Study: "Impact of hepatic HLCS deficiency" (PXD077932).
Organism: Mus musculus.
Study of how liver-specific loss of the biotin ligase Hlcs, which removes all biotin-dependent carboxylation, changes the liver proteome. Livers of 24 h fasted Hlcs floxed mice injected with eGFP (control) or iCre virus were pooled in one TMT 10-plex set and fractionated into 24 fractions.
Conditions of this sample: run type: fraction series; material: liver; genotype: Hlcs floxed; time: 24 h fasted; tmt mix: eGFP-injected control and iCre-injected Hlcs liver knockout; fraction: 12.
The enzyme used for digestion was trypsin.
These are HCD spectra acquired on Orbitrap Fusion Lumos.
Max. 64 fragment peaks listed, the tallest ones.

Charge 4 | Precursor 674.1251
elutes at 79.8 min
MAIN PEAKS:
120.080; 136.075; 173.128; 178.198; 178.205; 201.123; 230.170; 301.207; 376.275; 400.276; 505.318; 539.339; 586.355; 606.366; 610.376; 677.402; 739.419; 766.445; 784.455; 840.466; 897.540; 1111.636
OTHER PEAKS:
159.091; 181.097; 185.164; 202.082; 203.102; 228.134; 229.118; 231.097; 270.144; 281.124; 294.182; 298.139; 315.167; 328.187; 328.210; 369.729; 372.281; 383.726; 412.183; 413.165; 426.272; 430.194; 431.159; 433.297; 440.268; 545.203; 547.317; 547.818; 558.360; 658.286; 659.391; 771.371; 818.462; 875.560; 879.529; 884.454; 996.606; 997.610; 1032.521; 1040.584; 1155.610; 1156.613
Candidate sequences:
1. [TMT6plex]-AVWPTLVDINSLDSLTEAYK[TMT6plex] (0.99)
PTMs: a TMT 6/10/11-plex tag on the N-terminus and a TMT 6/10/11-plex tag on K20
Monoisotopic mass: 2692.4729 Da
Precursor mass error: -0.6 ppm
Share of listed intensity explained: 69%
Bonds covered: 14 of 19
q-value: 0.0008
Peptide ends: one end was not made by the enzyme
Identified fragments: 376.28 is y1, 539.34 is y2, 610.38 is y3, 739.42 is y4, 840.47 is y5, 1040.58 is y7, 1155.61 is y8, 301.21 is b1, 400.28 is b2, 586.36 is b3, 784.46 is b5, 897.54 is b6, 996.61 is b7, 1111.64 is b8, 766.45 is b5-H2O, 879.53 is b6-H2O, 372.28 is a2, 558.36 is a3, 173.13 is internal SL-CO, 201.12 is internal SL, 202.08 is internal NS, 203.10 is internal TE-CO, 228.13 is internal IN, 229.12 is internal DI, 231.10 is internal TE, 315.17 is internal INS, 328.19 is internal LVD, 430.19 is internal DINS, 136.08 is imm. Y, 159.09 is imm. W, 230.17 is whole tag, 1156.61 is y8 isotope